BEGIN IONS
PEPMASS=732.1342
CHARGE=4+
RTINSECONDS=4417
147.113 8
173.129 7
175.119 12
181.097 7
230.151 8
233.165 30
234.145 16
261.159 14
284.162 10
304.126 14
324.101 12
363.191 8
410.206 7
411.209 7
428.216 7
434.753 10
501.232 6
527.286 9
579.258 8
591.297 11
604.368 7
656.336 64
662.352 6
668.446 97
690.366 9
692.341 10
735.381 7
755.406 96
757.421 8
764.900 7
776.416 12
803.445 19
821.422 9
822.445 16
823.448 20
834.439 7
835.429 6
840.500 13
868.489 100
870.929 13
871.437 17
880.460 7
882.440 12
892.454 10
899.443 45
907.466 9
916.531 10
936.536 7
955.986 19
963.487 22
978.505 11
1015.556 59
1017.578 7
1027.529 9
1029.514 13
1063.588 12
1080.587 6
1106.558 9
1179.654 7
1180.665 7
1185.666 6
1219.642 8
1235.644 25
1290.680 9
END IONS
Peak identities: {"147.113": "y1", "234.145": "y2", "363.191": "y3", "604.368": "y5", "776.416": "y7", "907.466": "y8", "978.505": "y9", "1106.558": "y10", "1219.642": "y11", "1290.680": "y12", "764.900": "y14^2", "870.929": "y16^2", "899.443": "y17^2", "955.986": "y18^2", "1029.514": "y19^2", "656.336": "b6", "755.406": "b7", "868.489": "b8", "434.753": "b8^2", "1015.556": "b9", "1185.666": "b11", "690.366": "b13-H2O^2", "840.500": "a8", "233.165": "int. IF-CO", "261.159": "int. IF", "871.437": "y16^2 M+1"}
First choice: RLAAEDVIFIGPDTHAIQAMGDKIESK
Confidence: 0.99
PTMs: none
Elemental formula: C128H209N35O41S
Error: +0.4 ppm
Matched intensity: 56%
Bond coverage: 17 of 26
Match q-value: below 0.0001
Source protein: Propionyl-CoA carboxylase alpha chain, mitochondrial (PCCA, A0A3Q1LYL5)
Observed mass: 2924.508 Da
Order not shown by the fragments: R1-D6, P12-D13, T14-H15, G21-D22, K23-I24

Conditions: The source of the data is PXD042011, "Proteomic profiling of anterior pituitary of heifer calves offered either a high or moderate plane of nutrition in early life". Sample organism: Bos taurus. Sample conditions: material: anterior pituitary; time: 21 weeks of age. enzyme=trypsin. Which instrument and fragmentation? Q Exactive HF and HCD.